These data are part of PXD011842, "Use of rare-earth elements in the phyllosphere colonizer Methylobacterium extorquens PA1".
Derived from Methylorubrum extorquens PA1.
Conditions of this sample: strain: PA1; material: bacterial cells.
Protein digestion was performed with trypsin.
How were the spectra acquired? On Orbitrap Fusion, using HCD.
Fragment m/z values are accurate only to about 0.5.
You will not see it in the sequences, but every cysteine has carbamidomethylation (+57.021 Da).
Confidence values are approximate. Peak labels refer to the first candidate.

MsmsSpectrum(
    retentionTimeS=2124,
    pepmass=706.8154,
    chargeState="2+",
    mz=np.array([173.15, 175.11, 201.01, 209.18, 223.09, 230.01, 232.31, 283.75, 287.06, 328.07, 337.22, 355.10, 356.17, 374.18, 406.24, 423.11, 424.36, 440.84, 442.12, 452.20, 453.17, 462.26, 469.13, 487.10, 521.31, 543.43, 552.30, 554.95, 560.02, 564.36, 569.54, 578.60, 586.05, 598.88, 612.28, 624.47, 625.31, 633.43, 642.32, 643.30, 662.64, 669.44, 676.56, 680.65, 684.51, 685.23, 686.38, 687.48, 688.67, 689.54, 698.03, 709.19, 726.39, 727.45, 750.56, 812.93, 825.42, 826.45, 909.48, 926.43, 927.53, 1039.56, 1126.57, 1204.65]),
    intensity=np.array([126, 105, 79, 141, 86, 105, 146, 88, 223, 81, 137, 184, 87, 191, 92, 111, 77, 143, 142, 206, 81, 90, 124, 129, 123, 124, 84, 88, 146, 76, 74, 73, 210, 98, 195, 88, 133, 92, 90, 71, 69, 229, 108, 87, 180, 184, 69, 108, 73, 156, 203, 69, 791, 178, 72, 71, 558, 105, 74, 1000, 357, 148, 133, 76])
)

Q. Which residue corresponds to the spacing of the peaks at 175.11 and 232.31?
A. Peak-to-peak difference 57.20; matches glycine (G), residue mass 57.02.

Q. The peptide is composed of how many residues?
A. The peptide is 14 residues long.

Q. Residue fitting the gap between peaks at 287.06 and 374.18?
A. The gap is 87.12, which matches serine (S), residue mass 87.03.

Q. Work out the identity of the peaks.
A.
926.43 y8
726.39 y6
825.42 y7
927.53 y8 M+1
669.44 b8-18 or y13-18^2
287.06 b4
452.20 y4
698.03 precursor-18^2
612.28 y5
374.18 b5
727.45 y6 M+1
1039.56 y9
232.31 y2
1126.57 y10
687.48 b8
175.11 y1
826.45 y7 M+1
453.17 y4 M+1
909.48 y8-17
709.19 y6-17

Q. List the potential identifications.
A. GGGDSLTVNCGYGR
Chance of being right: 0.99
Not ruled out: none close

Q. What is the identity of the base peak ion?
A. m/z 926.43 is assigned as y8, that is, the last 8 residues (TVNCGYGR), charge 1+.

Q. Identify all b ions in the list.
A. b4, b5 and b8.

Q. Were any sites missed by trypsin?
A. None were missed.

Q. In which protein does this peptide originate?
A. UDP-glucose 4-epimerase (BK022_11585, A0A1S1P607), residues 243 to 256 (other genes whose proteins hold it: 1).